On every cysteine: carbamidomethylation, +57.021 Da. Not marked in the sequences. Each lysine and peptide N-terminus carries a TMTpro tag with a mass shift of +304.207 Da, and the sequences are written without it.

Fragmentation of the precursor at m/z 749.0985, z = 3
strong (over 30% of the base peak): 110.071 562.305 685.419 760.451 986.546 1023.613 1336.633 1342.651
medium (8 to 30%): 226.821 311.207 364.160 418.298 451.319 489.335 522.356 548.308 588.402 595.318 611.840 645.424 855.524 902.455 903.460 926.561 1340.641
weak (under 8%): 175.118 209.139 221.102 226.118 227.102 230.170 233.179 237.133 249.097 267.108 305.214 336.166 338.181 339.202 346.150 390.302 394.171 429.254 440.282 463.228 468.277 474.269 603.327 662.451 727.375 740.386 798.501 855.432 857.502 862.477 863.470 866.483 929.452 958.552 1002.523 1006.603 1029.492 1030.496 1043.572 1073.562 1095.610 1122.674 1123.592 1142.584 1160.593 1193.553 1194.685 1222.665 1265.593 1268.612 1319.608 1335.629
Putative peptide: LAVGDPEHVPAGIYAK (near certain)
Modified residues: only the fixed ones
Mass error: -1.2 ppm
Backbone bonds with an ion: 15 of 15
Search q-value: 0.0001
Residues whose order the peaks leave open: none
Matched peaks:
110.071 → Imm-H
209.139 → int HV-CO
226.118 → int PAG
227.102 → int PE
237.133 → int HV
249.097 → int EH-H2O
267.108 → int EH
305.214 → whole tag
339.202 → int PAGI
346.150 → int PEH-H2O
364.160 → int PEH
390.302 → a1
418.298 → b1
451.319 → y1
463.228 → int PEHV
489.335 → b2
522.356 → y2
562.305 → b8++
588.402 → b3
611.840 → b9++
645.424 → b4
685.419 → y3
760.451 → b5
798.501 → y4
855.524 → y5
857.502 → b6
862.477 → b14++
926.561 → y6
958.552 → a7
986.546 → b7
1023.613 → y7
1122.674 → y8
1194.685 → a9
1222.665 → b9

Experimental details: The digestion used trypsin. The data come from Orbitrap Fusion Lumos.